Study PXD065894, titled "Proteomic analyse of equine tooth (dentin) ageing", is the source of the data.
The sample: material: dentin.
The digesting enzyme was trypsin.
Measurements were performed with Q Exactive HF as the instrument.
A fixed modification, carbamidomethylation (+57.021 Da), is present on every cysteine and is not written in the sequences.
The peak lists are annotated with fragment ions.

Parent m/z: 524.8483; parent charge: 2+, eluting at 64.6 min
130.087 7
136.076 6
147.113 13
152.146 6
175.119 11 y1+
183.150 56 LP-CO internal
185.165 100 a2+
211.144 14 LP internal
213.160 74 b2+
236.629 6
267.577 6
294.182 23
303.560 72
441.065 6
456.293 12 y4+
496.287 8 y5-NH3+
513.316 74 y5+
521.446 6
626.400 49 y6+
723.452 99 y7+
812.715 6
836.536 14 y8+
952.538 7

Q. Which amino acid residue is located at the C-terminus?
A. Arginine (R)

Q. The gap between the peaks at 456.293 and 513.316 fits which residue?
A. The gap equals 57.023 and corresponds to glycine (G), which has a residue mass of 57.021.

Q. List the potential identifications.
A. LVLPLGPLAR
Estimated probability: 0.99

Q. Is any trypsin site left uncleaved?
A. Count: 0.

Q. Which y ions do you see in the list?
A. y1, y4, y5, y6, y7 and y8.